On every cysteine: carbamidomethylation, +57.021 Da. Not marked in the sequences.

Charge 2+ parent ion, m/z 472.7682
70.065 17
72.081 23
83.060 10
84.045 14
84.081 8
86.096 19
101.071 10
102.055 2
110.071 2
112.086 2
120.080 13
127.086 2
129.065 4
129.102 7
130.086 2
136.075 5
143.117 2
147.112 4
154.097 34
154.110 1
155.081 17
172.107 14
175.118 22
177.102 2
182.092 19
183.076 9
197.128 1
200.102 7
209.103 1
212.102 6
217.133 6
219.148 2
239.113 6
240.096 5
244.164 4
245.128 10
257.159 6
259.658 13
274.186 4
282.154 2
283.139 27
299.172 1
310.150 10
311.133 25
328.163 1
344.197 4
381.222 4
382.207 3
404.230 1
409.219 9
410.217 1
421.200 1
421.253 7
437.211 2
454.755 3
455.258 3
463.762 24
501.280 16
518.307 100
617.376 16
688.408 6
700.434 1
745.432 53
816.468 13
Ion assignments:
- y1, 175.118
- y2, 274.186
- y3, 421.253
- y4, 518.307
- y4^2, 259.658
- y5, 617.376
- y6, 688.408
- y7, 745.432
- y8, 816.468
- b2, 200.102
- b4, 328.163
- y2-NH3, 257.159
- y3-NH3, 404.230
- y4-NH3, 501.280
- b2-H2O, 182.092
- b2-NH3, 183.076
- b3-H2O, 239.113
- b3-NH3, 240.096
- b4-H2O, 310.150
- b4-NH3, 311.133
- b5-H2O, 409.219
- a1, 101.071
- a2, 172.107
- p-H2O^2, 463.762
- AG internal, 129.065
- VP internal, 197.128
- PF-CO internal, 217.133
- PF internal, 245.128
- AGAV internal, 299.172
- VPF internal, 344.197
- imm(P), 70.065
- imm(V), 72.081
- imm(Q-NH3), 84.045
- imm(R-NH3), 112.086
- imm(F), 120.080
Plausible peptides:
1. QAGAVPFVR - very high, 99%
Modified residues: none
Calculated monoisotopic mass: 943.5240 Da
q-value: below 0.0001
Precursor neutral mass: 943.522 Da

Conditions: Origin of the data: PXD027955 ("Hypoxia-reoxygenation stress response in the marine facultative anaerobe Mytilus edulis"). The sample originates from Mytilus edulis. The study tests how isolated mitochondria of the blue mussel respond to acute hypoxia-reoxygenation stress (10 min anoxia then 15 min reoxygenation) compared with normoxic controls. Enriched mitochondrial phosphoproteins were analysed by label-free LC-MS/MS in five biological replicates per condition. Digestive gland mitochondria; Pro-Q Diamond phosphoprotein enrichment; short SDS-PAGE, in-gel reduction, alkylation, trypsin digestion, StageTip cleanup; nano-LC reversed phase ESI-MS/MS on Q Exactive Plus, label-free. Sample conditions: material: digestive gland mitochondria; extract: phosphoprotein enrichment; treatment: normoxic control. The proteins underwent trypsin digestion.